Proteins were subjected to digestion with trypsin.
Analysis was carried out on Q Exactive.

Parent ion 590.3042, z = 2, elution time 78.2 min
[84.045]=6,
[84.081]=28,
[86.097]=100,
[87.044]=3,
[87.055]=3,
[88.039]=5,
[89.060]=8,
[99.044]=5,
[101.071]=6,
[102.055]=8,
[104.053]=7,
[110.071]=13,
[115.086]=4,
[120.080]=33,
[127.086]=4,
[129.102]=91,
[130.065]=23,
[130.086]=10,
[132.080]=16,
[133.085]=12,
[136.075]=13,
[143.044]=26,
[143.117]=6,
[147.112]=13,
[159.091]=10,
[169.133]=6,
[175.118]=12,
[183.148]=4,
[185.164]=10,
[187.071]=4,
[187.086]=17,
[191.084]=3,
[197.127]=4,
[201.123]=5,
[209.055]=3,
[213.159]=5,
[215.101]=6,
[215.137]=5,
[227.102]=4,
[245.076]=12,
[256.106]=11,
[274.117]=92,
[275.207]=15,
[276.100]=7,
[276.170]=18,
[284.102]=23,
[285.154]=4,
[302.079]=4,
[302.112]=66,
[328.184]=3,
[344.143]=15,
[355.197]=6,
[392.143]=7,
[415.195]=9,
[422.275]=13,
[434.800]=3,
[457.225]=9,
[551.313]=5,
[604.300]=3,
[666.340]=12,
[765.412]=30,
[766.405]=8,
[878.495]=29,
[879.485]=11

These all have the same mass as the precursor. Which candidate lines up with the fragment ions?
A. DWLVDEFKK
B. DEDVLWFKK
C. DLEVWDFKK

(A)

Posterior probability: 99%
Peak labels: 147.112 = y1, 275.207 = y2, 422.275 = y3, 551.313 = y4, 666.340 = y5, 765.412 = y6, 878.495 = y7, 302.112 = b2, 415.195 = b3, 129.102 = y1-H2O, 130.086 = y1-NH3, 284.102 = b2-H2O, 88.039 = a1, 274.117 = a2, 185.164 = internal LV-CO, 213.159 = internal LV, 215.101 = internal VD, 245.076 = internal DE, 276.170 = internal FK, 328.184 = internal LVD, 344.143 = internal VDE, 392.143 = internal DEF, 457.225 = internal LVDE, 84.045 = imm. E-H2O, 84.081 = imm. K-NH3, 86.097 = imm. L/I, 102.055 = imm. E, 120.080 = imm. F, 159.091 = imm. W